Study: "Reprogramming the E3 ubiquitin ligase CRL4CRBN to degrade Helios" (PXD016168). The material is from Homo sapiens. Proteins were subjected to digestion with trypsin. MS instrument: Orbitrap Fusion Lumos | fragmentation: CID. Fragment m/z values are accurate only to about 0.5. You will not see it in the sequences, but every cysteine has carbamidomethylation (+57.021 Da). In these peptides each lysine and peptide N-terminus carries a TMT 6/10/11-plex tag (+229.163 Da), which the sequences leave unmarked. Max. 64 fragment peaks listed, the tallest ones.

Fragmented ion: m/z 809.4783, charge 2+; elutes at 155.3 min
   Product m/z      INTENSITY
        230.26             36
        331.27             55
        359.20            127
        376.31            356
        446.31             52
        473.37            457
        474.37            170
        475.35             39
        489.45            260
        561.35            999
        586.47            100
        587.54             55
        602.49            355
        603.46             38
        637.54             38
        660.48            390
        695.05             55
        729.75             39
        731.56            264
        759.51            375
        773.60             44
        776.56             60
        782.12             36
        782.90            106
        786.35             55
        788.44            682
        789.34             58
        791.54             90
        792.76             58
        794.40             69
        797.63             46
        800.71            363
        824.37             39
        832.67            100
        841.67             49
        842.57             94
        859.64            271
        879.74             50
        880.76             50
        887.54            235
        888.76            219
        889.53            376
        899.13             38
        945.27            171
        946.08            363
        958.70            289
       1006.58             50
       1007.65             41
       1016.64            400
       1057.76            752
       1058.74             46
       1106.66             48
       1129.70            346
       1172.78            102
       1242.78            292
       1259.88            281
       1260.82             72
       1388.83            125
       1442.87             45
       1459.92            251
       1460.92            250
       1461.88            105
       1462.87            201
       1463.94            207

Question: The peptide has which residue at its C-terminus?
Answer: Lysine (K).

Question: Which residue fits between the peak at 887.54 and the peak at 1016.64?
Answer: The observed gap, 129.10, agrees with the residue mass of glutamate (E), 129.04.

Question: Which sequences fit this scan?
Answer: ESDVVQELLK 99%

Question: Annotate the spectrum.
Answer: y1 at 376.31, y2 at 489.45, y3 at 602.49, y4 at 731.56, y5 at 859.64, y6 at 958.70, y7 at 1057.76, y8 at 1172.78, y9 at 1259.88, b1 at 359.20, b2 at 446.31, b3 at 561.35, b4 at 660.48, b5 at 759.51, b6 at 887.54, b7 at 1016.64, b8 at 1129.70, b9 at 1242.78, y5-H2O at 841.67, y5-NH3 at 842.57, a1 at 331.27, prec-H2O^2 at 800.71, y3+i at 603.46, y7+i at 1058.74, y9+i at 1260.82

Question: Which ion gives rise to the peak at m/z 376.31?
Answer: The peak at m/z 376.31 comes from y1, that is, the last residue (K), charge 1+.